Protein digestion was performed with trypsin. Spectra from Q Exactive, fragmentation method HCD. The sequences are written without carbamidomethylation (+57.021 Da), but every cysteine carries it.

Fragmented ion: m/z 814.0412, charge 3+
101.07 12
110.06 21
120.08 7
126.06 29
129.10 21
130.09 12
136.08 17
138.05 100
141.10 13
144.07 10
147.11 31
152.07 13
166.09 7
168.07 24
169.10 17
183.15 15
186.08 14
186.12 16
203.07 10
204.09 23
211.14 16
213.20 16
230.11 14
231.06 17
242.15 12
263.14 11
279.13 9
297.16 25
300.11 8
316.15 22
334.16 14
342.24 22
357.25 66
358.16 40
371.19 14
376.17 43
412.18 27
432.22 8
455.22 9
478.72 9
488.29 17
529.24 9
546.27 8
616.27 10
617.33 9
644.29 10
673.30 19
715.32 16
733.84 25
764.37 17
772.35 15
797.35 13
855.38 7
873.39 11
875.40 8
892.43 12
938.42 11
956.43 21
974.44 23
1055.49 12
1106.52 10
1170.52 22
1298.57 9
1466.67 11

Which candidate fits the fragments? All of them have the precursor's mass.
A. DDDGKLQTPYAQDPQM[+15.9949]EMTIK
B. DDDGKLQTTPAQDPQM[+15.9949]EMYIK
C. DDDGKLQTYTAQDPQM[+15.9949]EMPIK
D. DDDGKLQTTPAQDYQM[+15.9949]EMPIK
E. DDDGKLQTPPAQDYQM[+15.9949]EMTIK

Select D (DDDGKLQTTPAQDYQM[+15.9949]EMPIK). The counts of b and y ions that match are 5 for A, 11 for B, 10 for C, 16 for D and 5 for E.

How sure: secure
Identified fragments: Imm-Q = 101.07; y1-H2O = 129.10; y1-NH3 = 130.09; Imm-Y = 136.08; y1 = 147.11; a2 = 203.07; b2 = 231.06; int PAQ = 297.16; y3 = 357.25; int TTPA = 371.19; int PAQD = 412.18; b9-H2O 2+ = 478.72; y4 = 488.29; y5 = 617.33; b6 = 644.29; y12 2+ = 733.84; y6 = 764.37; b7 = 772.35; b8-H2O = 855.38; b8 = 873.39; y7-NH3 = 875.40; y7 = 892.43; b9-H2O = 956.43; b9 = 974.44; y8 = 1055.49; y9-CH4SO = 1106.52; y9 = 1170.52; y10 = 1298.57; y12 = 1466.67